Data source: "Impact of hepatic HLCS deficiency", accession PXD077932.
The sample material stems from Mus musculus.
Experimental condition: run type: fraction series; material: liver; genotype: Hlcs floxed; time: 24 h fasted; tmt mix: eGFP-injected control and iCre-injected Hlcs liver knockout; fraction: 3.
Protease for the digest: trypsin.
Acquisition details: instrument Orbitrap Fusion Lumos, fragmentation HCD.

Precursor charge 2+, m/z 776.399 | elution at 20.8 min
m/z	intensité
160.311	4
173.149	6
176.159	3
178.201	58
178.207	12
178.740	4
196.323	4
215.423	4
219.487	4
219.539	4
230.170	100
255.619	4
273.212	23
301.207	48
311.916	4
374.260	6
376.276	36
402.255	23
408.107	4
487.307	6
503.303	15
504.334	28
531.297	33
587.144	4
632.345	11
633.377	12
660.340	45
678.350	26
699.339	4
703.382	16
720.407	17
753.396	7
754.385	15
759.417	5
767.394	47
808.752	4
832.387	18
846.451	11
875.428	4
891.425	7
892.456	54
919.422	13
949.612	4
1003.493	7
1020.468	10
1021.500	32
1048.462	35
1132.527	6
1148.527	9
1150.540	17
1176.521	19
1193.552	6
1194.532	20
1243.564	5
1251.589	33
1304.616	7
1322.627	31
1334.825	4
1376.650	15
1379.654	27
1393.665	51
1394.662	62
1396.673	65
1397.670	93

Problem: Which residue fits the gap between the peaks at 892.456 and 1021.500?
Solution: That is a gap of 129.044, so it matches glutamate (E) (residue mass 129.043).

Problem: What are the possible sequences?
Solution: [TMT6plex]-ATEEDGSEQK[TMT6plex]
Certainty: very high, 99%

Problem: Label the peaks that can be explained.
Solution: 230.17 (whole tag), 273.21 (a1), 301.21 (b1), 374.26 (a2), 376.28 (y1), 402.26 (b2), 487.31 (y2-NH3), 503.30 (a3), 504.33 (y2), 531.30 (b3), 632.35 (a4), 633.38 (y3), 660.34 (b4), 703.38 (y4-NH3), 720.41 (y4), 759.42 (y5-H2O), 767.39 (precursor-H2O++), 832.39 (b6), 875.43 (y6-NH3), 891.43 (a7), 892.46 (y6), 919.42 (b7), 1003.49 (y7-H2O), 1020.47 (a8), 1021.50 (y7), 1048.46 (b8), 1132.53 (y8-H2O), 1148.53 (a9), 1150.54 (y8), 1176.52 (b9), 1251.59 (y9)

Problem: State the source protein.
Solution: Antithrombin-III (Serpinc1, P32261), residues 63 to 72.

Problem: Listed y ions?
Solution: y1, y2, y3, y4, y6, y7, y8 and y9.

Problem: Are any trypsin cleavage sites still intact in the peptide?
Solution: No missed cleavages.